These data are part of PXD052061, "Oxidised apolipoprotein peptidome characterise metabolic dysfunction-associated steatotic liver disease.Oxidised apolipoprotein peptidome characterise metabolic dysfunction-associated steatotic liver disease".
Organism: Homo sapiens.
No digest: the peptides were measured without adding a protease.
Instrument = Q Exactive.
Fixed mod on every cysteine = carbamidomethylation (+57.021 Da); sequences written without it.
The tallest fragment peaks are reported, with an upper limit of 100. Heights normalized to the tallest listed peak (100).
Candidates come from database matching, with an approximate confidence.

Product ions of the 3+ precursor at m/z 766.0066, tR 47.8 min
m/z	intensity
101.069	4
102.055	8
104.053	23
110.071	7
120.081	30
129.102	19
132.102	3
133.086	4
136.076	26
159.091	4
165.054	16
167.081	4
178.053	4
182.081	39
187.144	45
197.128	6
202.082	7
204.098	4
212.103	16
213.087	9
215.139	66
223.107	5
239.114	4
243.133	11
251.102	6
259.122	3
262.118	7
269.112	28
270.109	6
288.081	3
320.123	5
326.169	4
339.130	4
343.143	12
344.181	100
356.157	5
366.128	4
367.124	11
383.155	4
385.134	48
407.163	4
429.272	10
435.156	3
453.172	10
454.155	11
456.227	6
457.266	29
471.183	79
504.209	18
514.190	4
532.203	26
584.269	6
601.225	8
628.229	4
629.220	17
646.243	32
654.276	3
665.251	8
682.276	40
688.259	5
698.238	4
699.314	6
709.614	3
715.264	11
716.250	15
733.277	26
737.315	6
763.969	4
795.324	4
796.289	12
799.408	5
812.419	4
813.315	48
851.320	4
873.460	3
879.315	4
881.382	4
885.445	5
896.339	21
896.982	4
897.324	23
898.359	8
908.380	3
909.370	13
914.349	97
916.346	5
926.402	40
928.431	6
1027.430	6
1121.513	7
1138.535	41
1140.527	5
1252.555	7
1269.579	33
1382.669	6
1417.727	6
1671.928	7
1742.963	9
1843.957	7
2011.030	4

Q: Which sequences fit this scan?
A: TLEIPGNSDPNMIPDGDFNSY [0.99]

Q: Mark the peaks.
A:
- b3, 344.181
- y8, 914.349
- int PGNSD, 471.183
- b2, 215.139
- int PDGD, 385.134
- a2, 187.144
- b11, 1138.535
- y1, 182.081
- b12, 1269.579
- int PDGDFN, 646.243
- imm F, 120.081
- b4, 457.266
- y2, 269.112
- imm Y, 136.076
- int PDGDF, 532.203
- imm M, 104.053
- y8-17, 897.324
- y8-18, 896.339
- int PN, 212.103
- int PNM, 343.143
- int LE, 243.133
- a4, 429.272
- int DP, 213.087
- imm E, 102.055
- b11-17, 1121.513
- b12-17, 1252.555
- int FN, 262.118
- int NS, 202.082
- int PDG, 270.109
- y2-18, 251.102
- b2-18, 197.128
- int PNMI, 456.227
- y9, 1027.430
- b13, 1382.669
- int GDF, 320.123
- int PGNS, 356.157
- b3-18, 326.169
- y5-17, 628.229
- b8, 812.419
- y3-17, 366.128
- y3, 383.155
- int DGD, 288.081

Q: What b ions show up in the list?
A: b2, b3, b4, b8, b11, b12 and b13.